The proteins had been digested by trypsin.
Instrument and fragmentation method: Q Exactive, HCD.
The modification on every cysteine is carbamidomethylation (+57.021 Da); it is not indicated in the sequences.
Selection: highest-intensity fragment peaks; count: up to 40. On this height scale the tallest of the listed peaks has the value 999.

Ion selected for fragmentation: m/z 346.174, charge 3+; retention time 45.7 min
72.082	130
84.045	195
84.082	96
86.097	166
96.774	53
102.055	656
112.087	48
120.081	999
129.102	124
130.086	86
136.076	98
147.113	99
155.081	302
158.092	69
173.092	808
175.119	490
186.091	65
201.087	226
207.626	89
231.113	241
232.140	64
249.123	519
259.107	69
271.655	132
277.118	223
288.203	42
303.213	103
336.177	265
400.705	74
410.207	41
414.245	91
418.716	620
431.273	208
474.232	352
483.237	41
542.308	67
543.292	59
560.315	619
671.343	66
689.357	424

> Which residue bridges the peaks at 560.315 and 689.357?
Between the peaks lies a gap of 129.042, matching glutamate (E), for which the residue mass is 129.043.

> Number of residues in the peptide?
It has 8 residues.

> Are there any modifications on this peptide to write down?
No.

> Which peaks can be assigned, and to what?
y1: 175.119
y2: 303.213
y3: 431.273
y4: 560.315
y5: 689.357
y6 2+: 418.716
y7 2+: 483.237
b2: 201.087
y1-NH3: 158.092
y3-NH3: 414.245
y3-NH3 2+: 207.626
y4-H2O: 542.308
y4-NH3: 543.292
y4-H2O 2+: 271.655
y5-H2O: 671.343
y5-H2O 2+: 336.177
y6-NH3 2+: 410.207
y7-H2O 2+: 474.232
a2: 173.092
internal-EF-CO: 249.123
internal-EF-H2O: 259.107
internal-EF: 277.118
imm. E-H2O: 84.045
imm. K-NH3: 84.082
imm. E: 102.055
imm. R-NH3: 112.087
imm. F: 120.081

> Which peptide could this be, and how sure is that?
1. AEFEEQKR (0.99)